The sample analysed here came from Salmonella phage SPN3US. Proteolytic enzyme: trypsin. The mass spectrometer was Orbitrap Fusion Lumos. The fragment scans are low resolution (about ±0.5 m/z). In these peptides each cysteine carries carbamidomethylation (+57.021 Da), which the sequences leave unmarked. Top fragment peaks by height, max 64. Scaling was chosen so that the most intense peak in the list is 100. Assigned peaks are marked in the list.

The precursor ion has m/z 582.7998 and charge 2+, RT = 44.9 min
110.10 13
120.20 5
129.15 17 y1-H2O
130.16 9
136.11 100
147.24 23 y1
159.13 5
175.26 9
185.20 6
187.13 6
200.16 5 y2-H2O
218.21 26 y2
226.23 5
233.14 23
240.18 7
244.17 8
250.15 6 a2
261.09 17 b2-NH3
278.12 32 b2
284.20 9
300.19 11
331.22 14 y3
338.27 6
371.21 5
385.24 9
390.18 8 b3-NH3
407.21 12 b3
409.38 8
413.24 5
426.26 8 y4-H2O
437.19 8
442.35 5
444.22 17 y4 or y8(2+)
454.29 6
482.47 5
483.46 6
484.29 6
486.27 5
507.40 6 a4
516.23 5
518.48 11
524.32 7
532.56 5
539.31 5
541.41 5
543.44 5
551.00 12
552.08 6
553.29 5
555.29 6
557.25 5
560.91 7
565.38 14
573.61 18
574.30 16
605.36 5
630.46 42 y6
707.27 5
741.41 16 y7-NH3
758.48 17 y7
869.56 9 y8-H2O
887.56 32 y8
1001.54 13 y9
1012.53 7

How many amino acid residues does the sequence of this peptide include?
Peptide length = 10 residues.

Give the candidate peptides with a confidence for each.
YNEQGELIAK (very strong, 99%)

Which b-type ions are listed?
b2 and b3.

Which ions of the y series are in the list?
y1, y2, y3, y6, y7, y8 and y9.

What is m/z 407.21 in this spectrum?
The peak at m/z 407.21 is b3: the first 3 residues (YNE), charge 1+.

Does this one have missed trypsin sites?
There are none.